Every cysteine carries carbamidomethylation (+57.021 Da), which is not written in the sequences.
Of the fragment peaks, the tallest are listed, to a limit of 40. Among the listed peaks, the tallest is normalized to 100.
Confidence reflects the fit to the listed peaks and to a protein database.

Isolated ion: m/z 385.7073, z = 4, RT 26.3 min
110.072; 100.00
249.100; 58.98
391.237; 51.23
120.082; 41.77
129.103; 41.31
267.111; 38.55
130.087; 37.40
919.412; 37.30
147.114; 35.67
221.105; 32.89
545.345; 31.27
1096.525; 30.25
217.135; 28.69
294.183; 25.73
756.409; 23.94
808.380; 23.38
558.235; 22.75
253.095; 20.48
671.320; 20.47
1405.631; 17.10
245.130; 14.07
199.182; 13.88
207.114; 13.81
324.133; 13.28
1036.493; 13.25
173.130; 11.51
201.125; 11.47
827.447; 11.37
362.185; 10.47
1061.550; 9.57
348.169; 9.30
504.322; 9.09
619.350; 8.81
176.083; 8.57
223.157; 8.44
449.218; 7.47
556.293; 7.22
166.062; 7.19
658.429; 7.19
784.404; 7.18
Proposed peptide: VEHISFAHDIPFK - very likely
Chemical formula: C73H106N18O19
Share of listed intensity explained: 66%
Species: Plasmodium falciparum
Assigned peaks:
110.072; 100.00 (imm H)
249.100; 58.98 (int. EH-H2O)
391.237; 51.23 (y3)
120.082; 41.77 (imm F)
129.103; 41.31 (y1-H2O)
267.111; 38.55 (int. EH)
130.087; 37.40 (y1-NH3)
919.412; 37.30 (none)
147.114; 35.67 (y1)
221.105; 32.89 (none)
545.345; 31.27 (none)
1096.525; 30.25 (none)
217.135; 28.69 (int. PF-CO)
294.183; 25.73 (y2)
756.409; 23.94 (y6)
808.380; 23.38 (none)
558.235; 22.75 (none)
253.095; 20.48 (int. HD)
671.320; 20.47 (none)
1405.631; 17.10 (none)
245.130; 14.07 (int. PF)
199.182; 13.88 (none)
207.114; 13.81 (none)
324.133; 13.28 (int. AHD)
1036.493; 13.25 (b9)
173.130; 11.51 (none)
201.125; 11.47 (a2)
827.447; 11.37 (y7)
362.185; 10.47 (none)
1061.550; 9.57 (y9)
348.169; 9.30 (b3-H2O)
504.322; 9.09 (y4)
619.350; 8.81 (y5)
176.083; 8.57 (none)
223.157; 8.44 (none)
449.218; 7.47 (none)
556.293; 7.22 (none)
166.062; 7.19 (none)
658.429; 7.19 (none)
784.404; 7.18 (b7)

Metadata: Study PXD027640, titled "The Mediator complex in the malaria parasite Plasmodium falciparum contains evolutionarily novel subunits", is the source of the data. The sample was taken from Plasmodium falciparum 3D7. Experimental condition: strain: 3D7; genotype: PfMed31 HA-tagged; treatment: bait: PfMed31-HA. For digestion, trypsin was used. For these measurements the instrument was Q Exactive.